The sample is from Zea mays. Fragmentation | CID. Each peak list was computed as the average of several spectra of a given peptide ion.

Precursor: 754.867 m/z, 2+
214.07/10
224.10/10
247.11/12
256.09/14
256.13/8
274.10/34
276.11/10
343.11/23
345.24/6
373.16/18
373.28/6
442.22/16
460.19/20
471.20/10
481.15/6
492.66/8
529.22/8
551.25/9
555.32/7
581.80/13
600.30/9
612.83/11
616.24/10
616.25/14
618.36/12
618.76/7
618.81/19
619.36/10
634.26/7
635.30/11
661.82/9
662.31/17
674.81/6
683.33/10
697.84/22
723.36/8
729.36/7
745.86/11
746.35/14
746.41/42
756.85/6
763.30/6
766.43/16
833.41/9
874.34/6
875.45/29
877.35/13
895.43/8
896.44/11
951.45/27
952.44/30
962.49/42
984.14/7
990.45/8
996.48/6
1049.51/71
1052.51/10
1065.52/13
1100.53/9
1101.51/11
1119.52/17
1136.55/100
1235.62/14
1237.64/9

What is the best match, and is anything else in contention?
  GSEVSSSEQMNLIK (prob. 99%)

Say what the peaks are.
b3-18 256.09, b3 274.10, b4 373.16, y3 373.28, b5 460.19, b6-18 529.22, b7-18 616.25, y5 618.36, y5 isotope 619.36, b7 634.26, precursor-18(2+) 745.86, precursor-17(2+) 746.35, y6 746.41, b8 763.30, b9-17 874.34, y7 875.45, y8 962.49, y9 1049.51, y10-17 1119.52, y10 1136.55, y11 1235.62

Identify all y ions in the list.
y3, y5, y6, y7, y8, y9, y10 and y11.

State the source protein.
Elongation factor Ts, mitochondrial (EFTS, B4FHF0), residues 51 to 64.

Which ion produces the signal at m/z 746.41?
The peak at m/z 746.41 belongs to y6, i.e. the last 6 residues (QMNLIK), charge 1+.